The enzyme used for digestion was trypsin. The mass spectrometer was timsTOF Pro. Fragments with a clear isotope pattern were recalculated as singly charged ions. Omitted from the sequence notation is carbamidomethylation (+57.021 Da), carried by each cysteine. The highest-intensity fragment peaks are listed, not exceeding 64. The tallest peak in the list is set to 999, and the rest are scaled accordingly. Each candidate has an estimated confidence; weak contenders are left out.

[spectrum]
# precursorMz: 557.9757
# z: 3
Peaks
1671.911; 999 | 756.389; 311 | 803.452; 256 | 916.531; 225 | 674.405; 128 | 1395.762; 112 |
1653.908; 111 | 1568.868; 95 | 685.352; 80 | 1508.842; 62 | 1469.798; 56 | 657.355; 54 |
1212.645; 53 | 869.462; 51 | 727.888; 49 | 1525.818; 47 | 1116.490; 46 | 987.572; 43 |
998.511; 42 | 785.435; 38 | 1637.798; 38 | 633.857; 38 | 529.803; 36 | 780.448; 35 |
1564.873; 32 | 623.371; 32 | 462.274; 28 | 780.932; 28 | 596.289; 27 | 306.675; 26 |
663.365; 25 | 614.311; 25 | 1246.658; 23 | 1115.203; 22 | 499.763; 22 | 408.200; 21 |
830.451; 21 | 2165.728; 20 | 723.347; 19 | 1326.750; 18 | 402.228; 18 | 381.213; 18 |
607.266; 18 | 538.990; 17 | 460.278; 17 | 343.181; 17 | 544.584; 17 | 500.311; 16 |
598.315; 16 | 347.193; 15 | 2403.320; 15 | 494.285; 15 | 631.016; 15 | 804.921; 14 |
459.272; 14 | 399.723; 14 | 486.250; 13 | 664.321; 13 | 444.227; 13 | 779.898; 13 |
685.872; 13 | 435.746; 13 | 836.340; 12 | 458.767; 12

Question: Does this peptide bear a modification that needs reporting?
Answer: Yes. Mods: hydroxyisobutyrylation on K10.

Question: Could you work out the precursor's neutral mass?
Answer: Mass (neutral) 1670.905 Da, computed as (m/z − 1.00728) × 3.

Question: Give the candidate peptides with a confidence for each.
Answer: LDKEQAALEK(+86.04)LEAK - fairly high

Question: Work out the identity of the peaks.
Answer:
* 343.18 = b6++
* 347.19 = y3+
* 402.23 = y6++
* 458.77 = y7++
* 459.27 = y7++ 13C
* 460.28 = y4+
* 486.25 = b4+
* 494.29 = y8++
* 499.76 = b9++
* 529.80 = y9++
* 598.32 = b10-NH3++
* 614.31 = b5+
* 657.36 = a6+
* 663.37 = b11++
* 674.41 = y5+
* 685.35 = b6+
* 727.89 = b12++
* 756.39 = b7+
* 785.44 = y6-H2O+
* 803.45 = y6+
* 869.46 = b8+
* 916.53 = y7+
* 987.57 = y8+
* 998.51 = b9+
* 1212.65 = b10+
* 1525.82 = b13+
* 1671.91 = parent+

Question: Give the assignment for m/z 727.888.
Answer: Assignment for m/z 727.888: b12++, i.e. the first 12 residues (LDKEQAALEKLE), charge 2+.

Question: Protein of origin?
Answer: Coiled-coil domain-containing protein 93 (Ccdc93, Q7TQK5), residues 364 to 377.